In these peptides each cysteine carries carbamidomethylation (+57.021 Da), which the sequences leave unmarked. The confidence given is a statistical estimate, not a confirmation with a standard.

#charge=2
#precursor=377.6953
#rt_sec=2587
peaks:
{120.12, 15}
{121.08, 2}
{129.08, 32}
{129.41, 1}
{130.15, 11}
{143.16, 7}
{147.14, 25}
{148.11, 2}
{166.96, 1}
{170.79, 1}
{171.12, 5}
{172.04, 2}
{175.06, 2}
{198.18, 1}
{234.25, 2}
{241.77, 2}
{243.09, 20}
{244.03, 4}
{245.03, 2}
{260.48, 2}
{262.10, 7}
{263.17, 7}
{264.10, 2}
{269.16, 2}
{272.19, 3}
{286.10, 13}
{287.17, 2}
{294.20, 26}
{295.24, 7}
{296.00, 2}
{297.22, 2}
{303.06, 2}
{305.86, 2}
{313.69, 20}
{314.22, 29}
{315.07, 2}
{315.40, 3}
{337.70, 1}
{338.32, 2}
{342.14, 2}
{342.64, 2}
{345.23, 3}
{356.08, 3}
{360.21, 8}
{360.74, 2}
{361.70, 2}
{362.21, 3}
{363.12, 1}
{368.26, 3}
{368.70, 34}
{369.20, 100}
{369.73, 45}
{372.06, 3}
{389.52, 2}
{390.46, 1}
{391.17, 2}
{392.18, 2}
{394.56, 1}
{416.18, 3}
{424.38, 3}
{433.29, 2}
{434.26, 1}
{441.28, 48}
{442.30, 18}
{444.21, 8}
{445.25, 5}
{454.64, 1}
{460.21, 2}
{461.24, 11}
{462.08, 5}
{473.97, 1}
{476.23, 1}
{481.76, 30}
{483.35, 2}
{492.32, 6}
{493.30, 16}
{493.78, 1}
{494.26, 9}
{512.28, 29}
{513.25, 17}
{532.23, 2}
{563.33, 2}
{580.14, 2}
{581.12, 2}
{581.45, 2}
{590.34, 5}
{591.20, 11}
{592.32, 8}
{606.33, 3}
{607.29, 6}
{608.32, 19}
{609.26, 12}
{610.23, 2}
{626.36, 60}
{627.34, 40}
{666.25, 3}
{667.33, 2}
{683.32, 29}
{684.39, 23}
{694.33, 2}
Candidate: AGNAFFK
ID confidence: near certain, 99%
Chemical formula: C36H51N9O9; Monoisotopic mass: 753.3810 Da; Bond coverage: 6 of 6; Order taken from the database: none
Peak labels: y1 = 147.14 | y2 = 294.20 | y3 = 441.28 | y4 = 512.28 | y5 = 626.36 | y5²⁺ = 313.69 | y6 = 683.32 | b2 = 129.08 | b3 = 243.09 | b4 = 314.22 | b5 = 461.24 | b6 = 608.32 | b5-NH3 = 444.21 | b6-H2O = 590.34 | b6-NH3 = 591.20 | a5 = 433.29 | parent-H2O²⁺ = 368.70 | F immonium = 120.12 | y3 iso1 = 442.30 | b5 iso1 = 462.08

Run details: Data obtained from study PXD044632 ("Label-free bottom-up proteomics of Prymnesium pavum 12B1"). Source species: Prymnesium parvum. Recorded for this sample: strain: 12B1; material: lyophilized cell pellet; extract: tryptic peptides (urea/SDS lysate). enzyme=trypsin. The measurements used Orbitrap Fusion as the mass spectrometer and CID for fragmentation. The fragment scans are low resolution (about ±0.5 m/z).